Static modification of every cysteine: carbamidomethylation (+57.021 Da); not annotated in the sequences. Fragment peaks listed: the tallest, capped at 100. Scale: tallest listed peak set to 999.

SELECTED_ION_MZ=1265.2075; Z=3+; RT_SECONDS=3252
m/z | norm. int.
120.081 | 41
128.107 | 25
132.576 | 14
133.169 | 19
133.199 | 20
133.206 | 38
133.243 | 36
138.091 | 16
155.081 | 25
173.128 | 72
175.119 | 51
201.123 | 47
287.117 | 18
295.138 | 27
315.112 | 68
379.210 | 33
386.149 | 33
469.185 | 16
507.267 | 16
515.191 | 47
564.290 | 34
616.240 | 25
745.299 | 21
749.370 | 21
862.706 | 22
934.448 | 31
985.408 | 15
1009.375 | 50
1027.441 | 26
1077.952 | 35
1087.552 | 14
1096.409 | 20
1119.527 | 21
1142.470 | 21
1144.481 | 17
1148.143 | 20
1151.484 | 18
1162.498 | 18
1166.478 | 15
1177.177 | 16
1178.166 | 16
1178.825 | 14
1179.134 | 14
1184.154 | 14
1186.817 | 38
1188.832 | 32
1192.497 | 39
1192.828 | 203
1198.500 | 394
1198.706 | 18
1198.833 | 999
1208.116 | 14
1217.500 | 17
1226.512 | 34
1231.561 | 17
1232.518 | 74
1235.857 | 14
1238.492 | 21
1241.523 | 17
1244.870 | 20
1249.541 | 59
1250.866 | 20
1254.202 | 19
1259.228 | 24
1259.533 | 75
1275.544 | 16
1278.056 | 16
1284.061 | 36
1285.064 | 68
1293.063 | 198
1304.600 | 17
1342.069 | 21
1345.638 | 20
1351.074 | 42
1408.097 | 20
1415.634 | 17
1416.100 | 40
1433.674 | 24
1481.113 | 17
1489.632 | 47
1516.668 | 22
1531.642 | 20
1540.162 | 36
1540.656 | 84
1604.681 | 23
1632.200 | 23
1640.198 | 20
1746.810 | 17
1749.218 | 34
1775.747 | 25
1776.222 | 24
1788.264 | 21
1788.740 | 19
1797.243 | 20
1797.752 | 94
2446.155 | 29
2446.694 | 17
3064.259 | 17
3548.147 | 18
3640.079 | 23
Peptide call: VTPGCAETFMDSPVFGQGQGQEQGQGQGQGQGQGFR with a potassium ion in place of a proton (+37.956 Da) (unlocalised) (strong)
Explained peaks: 175.119 y1, 379.210 y3, 507.267 y4, 564.290 y5, 749.370 y7, 934.448 y9, 1119.527 y11, 1304.600 y13, 985.408 y19++, 1077.952 y21++, 1151.484 y22++, 1249.541 y24++, 1293.063 y25++, 1416.100 y27++, 1489.632 y28++, 1540.162 y29++, 1604.681 y30++, 1640.198 y31++, 1797.243 y34++, 1198.500 y34+++, 201.123 b2, 1415.634 y14-NH3, 1142.470 y22-H2O++, 1192.497 y23-NH3++, 1284.061 y25-H2O++, 1342.069 y26-NH3++, 1481.113 y28-NH3++, 1531.642 y29-NH3++, 1788.264 y34-H2O++, 1788.740 y34-NH3++, 173.128 a2, 1259.533 parent-NH3+++, 315.112 int(PGC), 386.149 int(PGCA), 515.191 int(PGCAE), 616.240 int(PGCAET), 120.081 imm(F), 1198.833 y34+++ isotope, 1540.656 y29++ isotope

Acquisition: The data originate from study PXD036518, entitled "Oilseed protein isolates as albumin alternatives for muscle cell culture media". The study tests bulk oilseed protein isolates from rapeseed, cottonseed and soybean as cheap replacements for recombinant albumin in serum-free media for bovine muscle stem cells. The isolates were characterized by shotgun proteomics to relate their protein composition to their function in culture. Recorded for this sample: organism: Brassica napus; material: rapeseed protein isolate; extract: alkaline extraction, acid precipitation, soluble at pH 7.2, ultrafiltration 3 kDa. Peptides were generated by digestion with trypsin. Acquired on Orbitrap Exploris 480 with HCD.